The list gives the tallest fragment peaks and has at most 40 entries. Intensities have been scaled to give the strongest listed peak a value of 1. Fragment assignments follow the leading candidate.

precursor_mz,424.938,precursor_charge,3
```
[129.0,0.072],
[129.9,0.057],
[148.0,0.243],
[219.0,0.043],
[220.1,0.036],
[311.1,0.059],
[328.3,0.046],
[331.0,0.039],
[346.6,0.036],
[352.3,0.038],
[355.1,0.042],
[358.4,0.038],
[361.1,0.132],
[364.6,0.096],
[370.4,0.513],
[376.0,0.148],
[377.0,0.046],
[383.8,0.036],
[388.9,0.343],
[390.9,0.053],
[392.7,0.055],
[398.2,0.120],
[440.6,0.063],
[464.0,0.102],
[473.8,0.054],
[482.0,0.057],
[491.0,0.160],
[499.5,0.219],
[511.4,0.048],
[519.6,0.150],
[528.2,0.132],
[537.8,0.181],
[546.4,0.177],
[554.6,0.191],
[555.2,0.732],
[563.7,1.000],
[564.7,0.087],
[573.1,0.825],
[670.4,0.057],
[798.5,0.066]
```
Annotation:
148.0 → y1
219.0 → y2
311.1 → b3-NH3
376.0 → b11+++
499.5 → b9++
528.2 → b10++
537.8 → y10++
554.6 → b11-H2O++
563.7 → b11++
573.1 → y11++
Call: KAKKAKKLTGAE (firm)
Modified residues: none | Cleavages seen: 5 of 11 | From protein: Elongation factor 3 (tef3, O94489) | Species: Schizosaccharomyces pombe | Precursor neutral mass: 1271.792 Da | Residues whose order the peaks leave open: K3-T9

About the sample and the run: The analysed material came from Schizosaccharomyces pombe OY26. Recorded for this sample: strain: oy26; material: whole cell lysate; extract: in-gel digest with GluC. Protein digestion was performed with Glu-C. Acquired on LTQ Orbitrap Elite with CID. The fragment scans are low resolution (about ±0.5 m/z).